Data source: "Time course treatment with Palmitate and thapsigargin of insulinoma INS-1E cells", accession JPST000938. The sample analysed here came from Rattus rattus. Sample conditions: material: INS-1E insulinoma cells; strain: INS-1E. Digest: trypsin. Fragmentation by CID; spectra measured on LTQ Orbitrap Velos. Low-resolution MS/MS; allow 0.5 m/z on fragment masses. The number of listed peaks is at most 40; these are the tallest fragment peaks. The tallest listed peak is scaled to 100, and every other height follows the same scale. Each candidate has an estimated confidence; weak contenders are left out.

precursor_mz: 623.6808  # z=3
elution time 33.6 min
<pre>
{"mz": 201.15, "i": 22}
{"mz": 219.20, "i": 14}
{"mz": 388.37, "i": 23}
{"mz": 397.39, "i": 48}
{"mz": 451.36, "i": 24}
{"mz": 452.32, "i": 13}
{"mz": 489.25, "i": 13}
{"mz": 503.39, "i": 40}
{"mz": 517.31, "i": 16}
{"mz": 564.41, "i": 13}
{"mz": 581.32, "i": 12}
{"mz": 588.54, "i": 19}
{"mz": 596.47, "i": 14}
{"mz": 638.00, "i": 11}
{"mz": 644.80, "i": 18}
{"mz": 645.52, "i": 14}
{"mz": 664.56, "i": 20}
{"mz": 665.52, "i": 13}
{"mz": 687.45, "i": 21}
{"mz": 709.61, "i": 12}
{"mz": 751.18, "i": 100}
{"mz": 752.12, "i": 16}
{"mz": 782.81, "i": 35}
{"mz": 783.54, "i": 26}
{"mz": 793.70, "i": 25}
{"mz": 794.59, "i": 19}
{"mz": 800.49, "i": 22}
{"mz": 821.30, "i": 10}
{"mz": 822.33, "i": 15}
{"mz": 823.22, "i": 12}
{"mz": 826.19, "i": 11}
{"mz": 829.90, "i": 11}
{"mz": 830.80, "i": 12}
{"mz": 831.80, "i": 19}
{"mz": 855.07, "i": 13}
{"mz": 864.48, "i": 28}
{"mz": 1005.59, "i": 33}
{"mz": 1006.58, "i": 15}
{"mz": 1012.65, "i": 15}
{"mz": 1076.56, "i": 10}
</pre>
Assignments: y3 +K(itraq8)GR = 664.56, y4 +E = 793.70, y4²⁺ = 397.39, y6 +PD = 1005.59, y6²⁺ = 503.39, y8²⁺ +GL = 588.54, y9²⁺ +I = 644.80, y10²⁺ +E = 709.61, b2 +(itraq8)-M(ox)E = 581.32, b4 +IG = 751.18, b5 +L = 864.48, b7 +PD = 1076.56, b4+i = 752.12, y6+i = 1006.58
Rank 1: (itraq8)-M(ox)EIGLPDEK(itraq8)GR
Confidence in the match: 0.99
Calculated monoisotopic mass: 1868.0287 Da | Error: -4.3 ppm